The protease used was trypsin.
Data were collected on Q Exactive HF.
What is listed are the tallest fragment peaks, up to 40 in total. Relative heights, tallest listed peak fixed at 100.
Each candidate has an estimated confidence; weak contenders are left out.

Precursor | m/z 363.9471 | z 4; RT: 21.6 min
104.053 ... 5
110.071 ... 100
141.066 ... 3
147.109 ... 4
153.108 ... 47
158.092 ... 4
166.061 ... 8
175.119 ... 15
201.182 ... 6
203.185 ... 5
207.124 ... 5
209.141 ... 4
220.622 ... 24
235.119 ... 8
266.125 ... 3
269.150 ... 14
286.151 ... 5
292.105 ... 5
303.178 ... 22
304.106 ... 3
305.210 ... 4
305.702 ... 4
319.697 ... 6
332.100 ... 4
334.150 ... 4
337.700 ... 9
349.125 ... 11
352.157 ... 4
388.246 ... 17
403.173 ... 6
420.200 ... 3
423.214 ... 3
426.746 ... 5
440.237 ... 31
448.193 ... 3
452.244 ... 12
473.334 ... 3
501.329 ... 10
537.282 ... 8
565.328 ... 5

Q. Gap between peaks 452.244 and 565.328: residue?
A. The separation is 113.084, consistent with leucine or isoleucine (L/I) at residue mass 113.084.

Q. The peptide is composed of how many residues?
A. A total of 9 residues.

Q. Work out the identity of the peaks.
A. 175.119 [y_1 +R] | 303.178 [y_2 +Q] | 440.237 [y_3 +H] | 220.622 [y_3 2+] | 537.282 [y_4 +P] | 269.150 [y_4 2+] | 452.244 [b_1 +[+304.2054]-M[+15.9949]] | 565.328 [b_2 +L] | 158.092 [y_1-NH3] | 286.151 [y_2-NH3] | 423.214 [y_3-NH3] | 207.124 [internal PH-CO] | 235.119 [internal PH] | 266.125 [internal HQ] | 104.053 [Imm-M] | 110.071 [Imm-H]

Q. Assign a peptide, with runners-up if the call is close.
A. [+304.2054]-M[+15.9949]LHVDPHQR [99%]

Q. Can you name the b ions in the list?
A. b1 and b2.

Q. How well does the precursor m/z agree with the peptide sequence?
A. The deviation from the calculated m/z of 363.9475 is -1.2 ppm.

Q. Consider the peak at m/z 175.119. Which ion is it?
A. It is y_1 at m/z 175.119: the last residue (R), charge 1+.

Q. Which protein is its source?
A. non-specific serine/threonine protein kinase (RPS6KA1, A0A8C2QRE1), residues 753 to 761; it is shared, with other genes numbering 2.